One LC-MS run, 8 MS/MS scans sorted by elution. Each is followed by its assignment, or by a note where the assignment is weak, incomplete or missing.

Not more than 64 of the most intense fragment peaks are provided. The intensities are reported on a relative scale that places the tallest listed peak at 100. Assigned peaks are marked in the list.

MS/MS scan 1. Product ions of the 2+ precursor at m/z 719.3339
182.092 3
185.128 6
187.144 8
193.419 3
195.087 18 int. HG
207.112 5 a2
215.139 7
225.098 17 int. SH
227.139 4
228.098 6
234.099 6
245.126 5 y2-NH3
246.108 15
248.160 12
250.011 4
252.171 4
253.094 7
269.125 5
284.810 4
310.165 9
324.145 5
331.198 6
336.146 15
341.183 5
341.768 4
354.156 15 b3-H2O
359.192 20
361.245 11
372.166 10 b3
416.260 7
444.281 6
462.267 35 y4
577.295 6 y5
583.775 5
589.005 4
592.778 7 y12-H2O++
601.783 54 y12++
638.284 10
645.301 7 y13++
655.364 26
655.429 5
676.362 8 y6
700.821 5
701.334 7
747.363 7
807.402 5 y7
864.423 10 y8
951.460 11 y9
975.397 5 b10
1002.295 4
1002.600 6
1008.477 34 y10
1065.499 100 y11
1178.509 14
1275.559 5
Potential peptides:
1) FSHGGSGMVDSISR picked at isotope +1 - almost certain

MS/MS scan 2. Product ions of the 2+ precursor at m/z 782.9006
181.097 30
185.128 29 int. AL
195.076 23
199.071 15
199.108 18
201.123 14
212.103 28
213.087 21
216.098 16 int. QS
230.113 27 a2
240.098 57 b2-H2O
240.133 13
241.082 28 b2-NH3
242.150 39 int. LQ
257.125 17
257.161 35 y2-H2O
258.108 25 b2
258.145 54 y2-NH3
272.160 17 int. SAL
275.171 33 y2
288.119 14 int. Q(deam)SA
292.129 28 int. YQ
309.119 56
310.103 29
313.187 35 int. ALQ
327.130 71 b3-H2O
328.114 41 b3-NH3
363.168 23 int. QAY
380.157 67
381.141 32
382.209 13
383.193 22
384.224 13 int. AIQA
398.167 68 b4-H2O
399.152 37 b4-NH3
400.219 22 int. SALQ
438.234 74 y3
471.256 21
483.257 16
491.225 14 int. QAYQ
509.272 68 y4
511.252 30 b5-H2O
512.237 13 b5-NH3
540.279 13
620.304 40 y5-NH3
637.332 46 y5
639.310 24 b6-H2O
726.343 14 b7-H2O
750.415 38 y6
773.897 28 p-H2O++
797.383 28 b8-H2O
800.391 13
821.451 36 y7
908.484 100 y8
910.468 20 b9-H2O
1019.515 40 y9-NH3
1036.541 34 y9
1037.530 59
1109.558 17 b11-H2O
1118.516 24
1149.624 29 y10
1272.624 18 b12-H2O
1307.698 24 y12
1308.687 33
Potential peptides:
1) QQ(deam)SALQSAIQAYQK - almost certain

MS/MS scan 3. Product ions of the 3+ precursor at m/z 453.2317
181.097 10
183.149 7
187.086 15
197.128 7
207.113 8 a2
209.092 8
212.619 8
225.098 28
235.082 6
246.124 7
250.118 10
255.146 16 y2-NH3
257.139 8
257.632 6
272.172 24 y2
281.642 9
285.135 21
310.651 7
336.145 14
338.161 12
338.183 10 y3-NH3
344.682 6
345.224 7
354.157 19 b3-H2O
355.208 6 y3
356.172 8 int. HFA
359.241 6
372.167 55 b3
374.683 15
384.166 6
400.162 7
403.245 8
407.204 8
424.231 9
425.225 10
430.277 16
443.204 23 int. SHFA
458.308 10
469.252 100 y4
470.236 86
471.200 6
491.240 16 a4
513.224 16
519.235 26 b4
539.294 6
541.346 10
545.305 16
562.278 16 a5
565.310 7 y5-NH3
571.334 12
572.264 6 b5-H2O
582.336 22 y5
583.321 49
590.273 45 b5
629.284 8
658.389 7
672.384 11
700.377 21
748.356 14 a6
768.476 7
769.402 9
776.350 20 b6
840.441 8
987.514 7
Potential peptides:
1) FSHFAWLNT(-h2o)PR - highly likely

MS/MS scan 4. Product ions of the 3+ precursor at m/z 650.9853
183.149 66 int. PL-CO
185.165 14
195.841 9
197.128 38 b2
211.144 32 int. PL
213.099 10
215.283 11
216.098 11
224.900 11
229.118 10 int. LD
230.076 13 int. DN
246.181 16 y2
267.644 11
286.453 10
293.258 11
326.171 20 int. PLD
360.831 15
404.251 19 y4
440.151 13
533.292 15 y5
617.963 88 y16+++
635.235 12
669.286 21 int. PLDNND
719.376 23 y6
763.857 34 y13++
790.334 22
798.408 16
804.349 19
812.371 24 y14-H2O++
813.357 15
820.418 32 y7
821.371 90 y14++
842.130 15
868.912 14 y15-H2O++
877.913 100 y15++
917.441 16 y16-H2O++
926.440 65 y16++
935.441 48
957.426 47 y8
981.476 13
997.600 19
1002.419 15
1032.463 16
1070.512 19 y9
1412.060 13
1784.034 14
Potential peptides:
1) VPLDNNDLIDTWEGTVK + a sodium ion in place of a proton (+21.982 Da) (site open) - highly likely

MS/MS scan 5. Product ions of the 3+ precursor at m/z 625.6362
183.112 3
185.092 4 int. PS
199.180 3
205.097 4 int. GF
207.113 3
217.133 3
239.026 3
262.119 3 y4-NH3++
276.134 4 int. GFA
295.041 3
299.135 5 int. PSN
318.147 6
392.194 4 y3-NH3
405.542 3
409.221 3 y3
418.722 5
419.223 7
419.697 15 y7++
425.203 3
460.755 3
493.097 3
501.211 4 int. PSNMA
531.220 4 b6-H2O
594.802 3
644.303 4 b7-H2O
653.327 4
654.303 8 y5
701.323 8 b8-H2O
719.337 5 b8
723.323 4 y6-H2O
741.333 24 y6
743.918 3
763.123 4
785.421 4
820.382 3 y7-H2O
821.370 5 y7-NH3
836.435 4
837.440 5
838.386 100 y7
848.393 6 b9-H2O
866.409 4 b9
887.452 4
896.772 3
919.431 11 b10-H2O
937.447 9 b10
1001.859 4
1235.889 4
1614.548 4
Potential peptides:
1) TGGFEGIGFAVPSNMAYR picked at isotope +1 - highly likely

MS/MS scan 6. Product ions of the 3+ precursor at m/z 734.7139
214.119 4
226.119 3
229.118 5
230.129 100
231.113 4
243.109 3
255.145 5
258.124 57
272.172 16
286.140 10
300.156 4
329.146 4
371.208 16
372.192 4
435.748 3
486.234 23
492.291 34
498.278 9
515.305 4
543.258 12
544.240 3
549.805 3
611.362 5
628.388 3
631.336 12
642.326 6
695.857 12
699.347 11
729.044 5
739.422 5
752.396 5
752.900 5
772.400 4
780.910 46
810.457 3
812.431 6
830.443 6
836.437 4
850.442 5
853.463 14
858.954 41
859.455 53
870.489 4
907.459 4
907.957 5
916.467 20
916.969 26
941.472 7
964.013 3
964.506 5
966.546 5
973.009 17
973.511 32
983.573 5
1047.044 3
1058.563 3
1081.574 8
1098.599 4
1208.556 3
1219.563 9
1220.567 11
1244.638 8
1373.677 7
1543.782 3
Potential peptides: no reliable match

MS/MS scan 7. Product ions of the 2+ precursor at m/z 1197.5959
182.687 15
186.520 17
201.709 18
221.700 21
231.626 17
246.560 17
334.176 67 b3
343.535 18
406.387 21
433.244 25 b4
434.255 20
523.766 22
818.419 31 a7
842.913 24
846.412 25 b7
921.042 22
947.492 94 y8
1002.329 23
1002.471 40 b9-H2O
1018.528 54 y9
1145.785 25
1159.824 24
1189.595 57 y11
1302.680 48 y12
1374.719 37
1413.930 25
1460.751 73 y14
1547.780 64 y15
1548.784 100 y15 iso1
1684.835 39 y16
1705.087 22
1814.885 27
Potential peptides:
1) GLYVFEHSSALGNAPASQLFER picked at isotope +1 - highly likely

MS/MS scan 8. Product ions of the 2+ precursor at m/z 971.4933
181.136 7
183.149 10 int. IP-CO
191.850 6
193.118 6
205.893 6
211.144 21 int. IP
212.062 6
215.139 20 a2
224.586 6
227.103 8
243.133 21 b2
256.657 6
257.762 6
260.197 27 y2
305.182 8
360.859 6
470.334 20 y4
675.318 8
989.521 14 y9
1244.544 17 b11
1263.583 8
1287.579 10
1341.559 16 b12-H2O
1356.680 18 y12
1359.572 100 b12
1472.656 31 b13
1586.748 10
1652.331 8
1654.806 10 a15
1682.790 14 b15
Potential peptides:
1) ELLTEYGFPGDDIPIIK with a sodium ion in place of a proton (+21.982 Da) (unlocalised) - highly likely

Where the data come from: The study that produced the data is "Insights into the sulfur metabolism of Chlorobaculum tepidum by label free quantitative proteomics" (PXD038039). Sample organism: Chlorobaculum tepidum TLS. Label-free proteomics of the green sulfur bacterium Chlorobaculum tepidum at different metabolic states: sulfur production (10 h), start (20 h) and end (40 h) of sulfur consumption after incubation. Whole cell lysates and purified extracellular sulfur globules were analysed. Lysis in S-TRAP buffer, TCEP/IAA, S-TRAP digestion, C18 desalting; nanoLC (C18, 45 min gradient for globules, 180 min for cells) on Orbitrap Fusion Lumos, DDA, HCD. Sample details: material: whole cell lysate; time: 40 hours post incubation. The proteins were cleaved with trypsin. Fragmentation technique: HCD.